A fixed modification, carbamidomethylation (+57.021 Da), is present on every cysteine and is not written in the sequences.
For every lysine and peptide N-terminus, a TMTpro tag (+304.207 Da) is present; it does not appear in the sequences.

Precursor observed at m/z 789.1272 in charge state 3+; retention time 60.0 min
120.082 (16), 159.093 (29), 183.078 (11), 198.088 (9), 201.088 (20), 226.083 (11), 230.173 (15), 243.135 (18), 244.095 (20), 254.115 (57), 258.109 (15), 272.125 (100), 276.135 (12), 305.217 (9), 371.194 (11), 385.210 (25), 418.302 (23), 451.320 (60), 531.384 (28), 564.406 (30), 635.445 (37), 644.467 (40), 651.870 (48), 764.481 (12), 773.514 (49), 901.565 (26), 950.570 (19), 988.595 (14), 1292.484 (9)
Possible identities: {"LLLEQSANEIWEAIK": "99%"}
Modifications: only the fixed ones | Molecular formula: C96[13C]14H179N21[15N]4O31 | Precursor mass error: +2.0 ppm | Share of listed intensity explained: 62% | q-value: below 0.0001 | Organism: Mus musculus | Observed mass: 2364.360 Da | Residues the ladder does not order: A7-I10
Ion assignments: imm. W (159.093), internal EA-H2O (183.078), internal EA (201.088), internal NE-H2O (226.083), internal LE (243.135), internal NE (244.095), internal EQ (258.109), cleaved tag (305.217), internal LEQ (371.194), b1 (418.302), y1 (451.320), b2 (531.384), y2 (564.406), y3 (635.445), b3 (644.467), y4 (764.481), b4 (773.514), b5 (901.565), y5 (950.570), b6 (988.595)

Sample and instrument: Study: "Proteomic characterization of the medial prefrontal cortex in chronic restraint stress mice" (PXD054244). Taxon: Mus musculus. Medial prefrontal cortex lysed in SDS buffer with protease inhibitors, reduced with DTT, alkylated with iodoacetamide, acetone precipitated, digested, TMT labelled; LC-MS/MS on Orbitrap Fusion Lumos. The sample: material: medial prefrontal cortex. The enzyme used for digestion was trypsin. Instrument of acquisition: Orbitrap Fusion Lumos.